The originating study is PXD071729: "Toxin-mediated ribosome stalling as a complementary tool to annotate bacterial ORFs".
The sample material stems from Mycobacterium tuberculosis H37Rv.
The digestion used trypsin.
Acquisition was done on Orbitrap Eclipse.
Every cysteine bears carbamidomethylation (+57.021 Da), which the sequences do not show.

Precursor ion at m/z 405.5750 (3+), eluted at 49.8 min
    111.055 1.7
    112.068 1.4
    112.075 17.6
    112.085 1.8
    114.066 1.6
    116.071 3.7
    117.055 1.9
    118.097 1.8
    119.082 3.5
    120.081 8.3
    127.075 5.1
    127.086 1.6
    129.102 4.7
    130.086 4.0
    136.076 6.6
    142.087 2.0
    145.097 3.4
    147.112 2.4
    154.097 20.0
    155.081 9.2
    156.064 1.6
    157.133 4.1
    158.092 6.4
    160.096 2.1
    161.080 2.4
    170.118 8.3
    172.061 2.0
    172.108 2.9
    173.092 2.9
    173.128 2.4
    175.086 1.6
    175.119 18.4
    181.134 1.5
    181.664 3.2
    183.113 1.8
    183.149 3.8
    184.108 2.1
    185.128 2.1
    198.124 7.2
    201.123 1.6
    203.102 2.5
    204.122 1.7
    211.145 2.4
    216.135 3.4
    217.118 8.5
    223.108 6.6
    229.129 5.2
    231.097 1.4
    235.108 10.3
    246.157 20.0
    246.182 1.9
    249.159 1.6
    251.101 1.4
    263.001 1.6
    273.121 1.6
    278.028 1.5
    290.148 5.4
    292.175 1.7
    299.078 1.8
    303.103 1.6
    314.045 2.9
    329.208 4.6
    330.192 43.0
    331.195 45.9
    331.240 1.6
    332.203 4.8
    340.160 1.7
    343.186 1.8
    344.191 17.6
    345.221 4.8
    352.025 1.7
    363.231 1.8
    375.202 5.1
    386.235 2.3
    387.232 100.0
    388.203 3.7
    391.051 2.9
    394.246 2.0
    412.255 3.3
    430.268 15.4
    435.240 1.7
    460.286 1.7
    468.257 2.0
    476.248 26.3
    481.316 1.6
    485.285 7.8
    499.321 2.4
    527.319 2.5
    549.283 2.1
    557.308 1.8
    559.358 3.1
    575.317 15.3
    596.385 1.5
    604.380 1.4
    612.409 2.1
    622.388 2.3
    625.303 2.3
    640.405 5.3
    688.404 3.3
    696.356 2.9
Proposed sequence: KTTVPLVTEAR
ID confidence: 99%
Mods: none; Formula: C53H95N15O17; Precursor error: +0.1 ppm; Intensity explained: 30%; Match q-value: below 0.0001; From protein: Phosphoenolpyruvate carboxykinase [GTP] (pckG, P9WIH3); Position in protein: 422-432; Measured neutral mass: 1213.703 Da; Stretches of unproven order: K1-T3
Explained peaks: [(158.092, "y1-17"), (175.119, "y1"), (229.129, "y2-17"), (246.157, "y2"), (331.195, "b3"), (375.202, "y3"), (412.255, "b4-18"), (430.268, "b4"), (476.248, "y4"), (485.285, "b9^2"), (527.319, "b5"), (557.308, "y5-18"), (575.317, "y5"), (612.409, "a6"), (622.388, "b6-18"), (640.405, "b6"), (688.404, "y6")]